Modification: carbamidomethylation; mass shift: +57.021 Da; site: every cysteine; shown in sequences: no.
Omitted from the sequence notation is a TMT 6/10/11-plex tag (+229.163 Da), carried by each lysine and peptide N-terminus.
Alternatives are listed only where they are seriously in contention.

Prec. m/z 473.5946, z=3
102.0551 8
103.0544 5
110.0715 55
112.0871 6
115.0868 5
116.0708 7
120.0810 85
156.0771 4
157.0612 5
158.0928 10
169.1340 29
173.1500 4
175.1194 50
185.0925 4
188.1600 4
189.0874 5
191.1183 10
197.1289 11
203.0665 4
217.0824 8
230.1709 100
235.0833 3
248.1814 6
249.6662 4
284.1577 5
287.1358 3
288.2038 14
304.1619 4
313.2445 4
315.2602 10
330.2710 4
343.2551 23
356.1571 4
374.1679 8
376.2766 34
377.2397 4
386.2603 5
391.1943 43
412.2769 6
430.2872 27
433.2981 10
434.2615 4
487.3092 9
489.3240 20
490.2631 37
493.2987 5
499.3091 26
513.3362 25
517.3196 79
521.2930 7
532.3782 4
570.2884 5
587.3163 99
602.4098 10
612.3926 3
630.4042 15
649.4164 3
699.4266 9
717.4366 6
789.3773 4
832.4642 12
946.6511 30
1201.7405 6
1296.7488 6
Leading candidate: LSSLSDPVSER - very high, 99%
Molecular formula: C57[13C]4H104N15[15N]O22; Monoisotopic mass: 1417.7616 Da; Precursor mass error: +0.3 ppm; Protein: Sorbin and SH3 domain-containing protein 1 (SORBS1, Q9BX66); Residues: 324-334; Order not shown by the fragments: none
Ion assignments: 102.0551 immonium E; 112.0871 immonium R-NH3; 158.0928 y1-NH3; 169.1340 internal PV-CO; 175.1194 y1; 189.0874 internal SE-CO; 197.1289 internal PV; 203.0665 internal SD; 217.0824 internal SE; 230.1709 tag ion; 287.1358 y2-NH3; 304.1619 y2; 315.2602 a1; 343.2551 b1; 374.1679 y3-NH3; 391.1943 y3; 412.2769 b2-H2O; 430.2872 b2; 489.3240 a3; 490.2631 y4; 499.3091 b3-H2O; 517.3196 b3; 570.2884 y5-NH3; 587.3163 y5; 602.4098 a4; 612.3926 b4-H2O; 630.4042 b4; 699.4266 b5-H2O; 717.4366 b5; 789.3773 y7; 832.4642 b6

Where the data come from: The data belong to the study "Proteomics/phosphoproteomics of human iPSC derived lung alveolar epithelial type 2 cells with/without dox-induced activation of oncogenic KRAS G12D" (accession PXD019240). Sample from Homo sapiens. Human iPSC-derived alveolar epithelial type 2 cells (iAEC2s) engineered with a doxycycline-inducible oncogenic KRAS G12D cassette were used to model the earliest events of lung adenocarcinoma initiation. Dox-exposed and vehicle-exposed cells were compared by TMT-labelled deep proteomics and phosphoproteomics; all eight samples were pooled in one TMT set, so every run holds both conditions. Sample conditions: strain: iPSC line with NKX2-1 GFP and SFTPC tdTomato reporters; material: iPSC-derived alveolar epithelial type 2 cells; genotype: doxycycline-inducible KRAS G12D in AAVS1; extract: whole proteome; tmt mix: doxycycline vs vehicle. Proteins were proteolysed with trypsin. The spectra were recorded on Q Exactive HF-X. The software merged each recognised isotope cluster into one peak at charge 1.